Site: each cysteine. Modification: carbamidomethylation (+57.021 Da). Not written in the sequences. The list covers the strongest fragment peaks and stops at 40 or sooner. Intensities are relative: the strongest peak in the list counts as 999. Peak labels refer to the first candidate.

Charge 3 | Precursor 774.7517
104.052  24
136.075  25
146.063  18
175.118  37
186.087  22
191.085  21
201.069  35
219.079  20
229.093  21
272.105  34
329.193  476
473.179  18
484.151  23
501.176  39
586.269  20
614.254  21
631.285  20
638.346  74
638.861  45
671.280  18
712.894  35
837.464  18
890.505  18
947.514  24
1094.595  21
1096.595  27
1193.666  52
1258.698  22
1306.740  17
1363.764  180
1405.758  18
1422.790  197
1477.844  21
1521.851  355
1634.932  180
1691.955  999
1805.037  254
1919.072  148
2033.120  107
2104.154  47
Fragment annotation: 175.118 is y1; 329.193 is y3; 1422.790 is y13; 1521.851 is y14; 1634.932 is y15; 1691.955 is y16; 1805.037 is y17; 1919.072 is y18; 2033.120 is y19; 2104.154 is y20; 219.079 is b2; 631.285 is b6; 1405.758 is y13-17; 201.069 is b2-18; 272.105 is b3-18; 501.176 is b5-17; 614.254 is b6-17; 671.280 is b7-17; 191.085 is a2; 186.087 is internal-AN; 229.093 is internal-NN; 104.052 is imm. M
Proposed peptide: MSANNLGIVFGPTLLRPPDGPR, probability 90%
Modified residues: none | Formula: C103H168N30O29S | Calculated monoisotopic mass: 2321.2314 Da | Precursor mass error: +0.8 ppm | Cleavages seen: 10 of 21 | Measured neutral mass: 2321.233 Da | Order not fixed by the main ion series: M1-S2, F10-D19, G20-P21

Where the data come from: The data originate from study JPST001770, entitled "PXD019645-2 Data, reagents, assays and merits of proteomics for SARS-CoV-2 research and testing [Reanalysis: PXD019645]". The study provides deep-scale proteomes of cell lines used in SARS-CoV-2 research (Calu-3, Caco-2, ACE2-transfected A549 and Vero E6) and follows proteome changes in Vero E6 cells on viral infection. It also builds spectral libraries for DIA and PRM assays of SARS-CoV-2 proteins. Digestion: trypsin. Acquisition was done on Orbitrap Fusion Lumos.